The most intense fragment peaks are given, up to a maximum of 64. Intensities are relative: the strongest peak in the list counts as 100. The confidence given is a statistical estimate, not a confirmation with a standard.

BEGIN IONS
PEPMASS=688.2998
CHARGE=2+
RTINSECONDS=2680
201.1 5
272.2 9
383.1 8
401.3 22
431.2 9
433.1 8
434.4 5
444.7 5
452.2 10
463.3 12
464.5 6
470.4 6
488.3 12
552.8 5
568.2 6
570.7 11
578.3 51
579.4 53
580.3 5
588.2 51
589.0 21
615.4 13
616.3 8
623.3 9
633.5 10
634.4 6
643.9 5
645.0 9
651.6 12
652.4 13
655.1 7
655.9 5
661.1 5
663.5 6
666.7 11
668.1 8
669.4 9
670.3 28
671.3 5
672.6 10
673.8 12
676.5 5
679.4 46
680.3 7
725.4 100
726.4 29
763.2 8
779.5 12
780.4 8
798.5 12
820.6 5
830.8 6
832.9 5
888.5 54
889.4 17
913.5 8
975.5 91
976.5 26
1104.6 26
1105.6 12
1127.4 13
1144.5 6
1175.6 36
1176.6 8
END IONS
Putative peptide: SLAESYFDC[+57.0215]AGR, probability 99%
Modifications: carbamidomethylation on C9; Elemental formula: C58H86N16O21S; Theoretical neutral mass: 1374.5874 Da; Organism: Canis lupus; Order not fixed by the main ion series: C9-A10, G11-R12
Ion assignments: {"b2": 201.1, "b3": 272.2, "b4-H2O": 383.1, "b4": 401.3, "y7 2+": 444.7, "y4": 463.3, "b5-H2O": 470.4, "b5": 488.3, "y9 2+": 552.8, "y5": 578.3, "y10-H2O 2+": 579.4, "y10 2+": 588.2, "b6-H2O": 633.5, "y11 2+": 645.0, "precursor-H2O 2+": 679.4, "y6": 725.4, "y6 isotope": 726.4, "b7": 798.5, "y7": 888.5, "y7 isotope": 889.4, "b8": 913.5, "y8": 975.5, "y8 isotope": 976.5, "y9": 1104.6, "y9 isotope": 1105.6, "b10": 1144.5, "y10": 1175.6, "y10 isotope": 1176.6}

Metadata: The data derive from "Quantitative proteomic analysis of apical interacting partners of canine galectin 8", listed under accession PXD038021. Derived from Canis lupus familiaris. Cleavage enzyme: trypsin. Peptides were fragmented with CID and the spectra were recorded on LTQ Orbitrap Elite. MS2 resolution: low (0.5 m/z tolerance).